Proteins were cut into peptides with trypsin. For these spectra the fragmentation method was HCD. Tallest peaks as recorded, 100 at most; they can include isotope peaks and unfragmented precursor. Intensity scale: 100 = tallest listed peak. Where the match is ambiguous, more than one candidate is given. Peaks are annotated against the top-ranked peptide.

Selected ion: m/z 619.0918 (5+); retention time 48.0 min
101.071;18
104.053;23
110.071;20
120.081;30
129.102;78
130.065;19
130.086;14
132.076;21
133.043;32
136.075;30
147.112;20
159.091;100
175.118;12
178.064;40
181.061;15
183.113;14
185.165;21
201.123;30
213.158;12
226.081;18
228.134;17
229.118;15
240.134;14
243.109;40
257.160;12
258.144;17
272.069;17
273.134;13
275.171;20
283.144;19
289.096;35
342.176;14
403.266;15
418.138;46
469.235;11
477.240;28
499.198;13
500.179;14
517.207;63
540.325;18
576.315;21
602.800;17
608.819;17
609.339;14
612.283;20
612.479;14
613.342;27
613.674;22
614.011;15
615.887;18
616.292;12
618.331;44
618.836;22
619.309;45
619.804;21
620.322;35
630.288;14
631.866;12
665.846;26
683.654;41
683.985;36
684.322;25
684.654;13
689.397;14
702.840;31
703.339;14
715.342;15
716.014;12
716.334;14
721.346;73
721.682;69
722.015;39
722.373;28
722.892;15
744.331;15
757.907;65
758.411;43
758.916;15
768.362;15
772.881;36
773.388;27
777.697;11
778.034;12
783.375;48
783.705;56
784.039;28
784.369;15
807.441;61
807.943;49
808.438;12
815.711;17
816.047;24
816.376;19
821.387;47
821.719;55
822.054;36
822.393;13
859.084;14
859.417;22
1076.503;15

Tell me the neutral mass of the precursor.
3090.423 Da, which is the difference m/z − 1.00728 multiplied by 5.

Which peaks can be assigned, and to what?
imm Q at 101.071 | imm M at 104.053 | imm H at 110.071 | y1-H2O at 129.102 | y1-NH3 at 130.086 | a1 at 133.043 | imm Y at 136.075 | y1 at 147.112 | imm W at 159.091 | internal VI-CO at 185.165 | internal EV-CO at 201.123 | internal VI at 213.158 | internal IN at 228.134 | internal EV at 229.118 | internal NQ at 243.109 | y2-H2O at 257.160 | y2-NH3 at 258.144 | b2-NH3 at 272.069 | y2 at 275.171 | b2 at 289.096 | y3 at 403.266 | b3 at 418.138 | b4-H2O at 499.198 | b4-NH3 at 500.179 | b4 at 517.207 | y4 at 540.325 | y9++ at 602.800 | b5-H2O at 612.283 | b5 at 630.288 | y16+++ at 683.654 | y16+++ M+1 at 683.985 | y16+++ M+2 at 684.322 | y16+++ M+3 at 684.654 | y11++ at 702.840 | y11++ M+1 at 703.339 | a6 at 716.334 | y17+++ at 721.346 | y17+++ M+1 at 721.682 | y17+++ M+2 at 722.015 | b6 at 744.331 | y12++ at 768.362 | y18+++ at 783.375 | y18+++ M+1 at 783.705 | y18+++ M+2 at 784.039 | y18+++ M+3 at 784.369 | y19+++ at 821.387 | y19+++ M+1 at 821.719 | y19+++ M+2 at 822.054 | y19+++ M+3 at 822.393 | y20+++ at 859.084 | y20+++ M+1 at 859.417 | y8 at 1076.503

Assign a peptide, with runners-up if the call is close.
C[Carbamidomethyl]QEVINWLDRNQMAEKDEYEHKQK, 0.99

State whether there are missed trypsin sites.
3, on the C-terminal side of R10, K16 and K22.

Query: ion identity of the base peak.
The signal at m/z 159.091 is annotated imm W: the immonium ion of tryptophan.

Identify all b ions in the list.
b2, b3, b4, b5 and b6.

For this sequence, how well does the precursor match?
Calculated m/z: 619.0930; error: -2.0 ppm.